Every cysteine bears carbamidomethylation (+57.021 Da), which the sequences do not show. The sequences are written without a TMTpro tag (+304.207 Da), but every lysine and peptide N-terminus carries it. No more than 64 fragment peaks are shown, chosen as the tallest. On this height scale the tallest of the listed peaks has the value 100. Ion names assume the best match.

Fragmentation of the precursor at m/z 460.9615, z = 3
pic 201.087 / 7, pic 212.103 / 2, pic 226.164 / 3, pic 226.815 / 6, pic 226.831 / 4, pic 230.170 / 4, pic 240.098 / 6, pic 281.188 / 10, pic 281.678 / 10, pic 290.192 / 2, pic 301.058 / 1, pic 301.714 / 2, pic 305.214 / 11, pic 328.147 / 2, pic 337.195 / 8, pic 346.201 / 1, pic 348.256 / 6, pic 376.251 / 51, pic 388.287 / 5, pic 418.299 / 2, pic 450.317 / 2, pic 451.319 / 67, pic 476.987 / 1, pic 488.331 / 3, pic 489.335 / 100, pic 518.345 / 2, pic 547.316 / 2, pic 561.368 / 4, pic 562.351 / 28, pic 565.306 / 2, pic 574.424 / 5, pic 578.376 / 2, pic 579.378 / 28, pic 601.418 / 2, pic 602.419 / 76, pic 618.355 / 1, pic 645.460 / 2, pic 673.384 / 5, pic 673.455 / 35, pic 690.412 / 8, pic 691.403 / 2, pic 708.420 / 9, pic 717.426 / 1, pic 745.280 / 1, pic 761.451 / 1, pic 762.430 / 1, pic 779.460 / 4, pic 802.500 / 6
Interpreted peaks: 201.087: internal AE, 226.164: y1^2, 281.678: y2-NH3^2, 290.192: y2^2, 305.214: intact tag, 346.201: y3-NH3^2, 348.256: a1, 376.251: b1, 451.319: y1, 489.335: b2, 561.368: y2-H2O, 562.351: y2-NH3, 574.424: a3, 579.378: y2, 602.419: b3, 645.460: a4, 673.455: b4, 690.412: y3-H2O, 708.420: y3, 761.451: y4-H2O, 762.430: y4-NH3, 779.460: y4, 802.500: b5
Suggested sequence: AILAEQK - low; or ALLAEQK - low
The sequence fits with Ile and with Leu.

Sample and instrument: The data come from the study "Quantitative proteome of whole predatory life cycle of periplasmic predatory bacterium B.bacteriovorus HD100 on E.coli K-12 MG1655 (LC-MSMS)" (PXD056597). The sample material stems from Bdellovibrio bacteriovorus HD100. Recorded for this sample: strain: HD100 and K-12 MG1655; material: cell pellet; genotype: wild type; medium: Ca/HEPES buffer. The protein sample was treated with trypsin for digestion. Spectra from Orbitrap Fusion Lumos.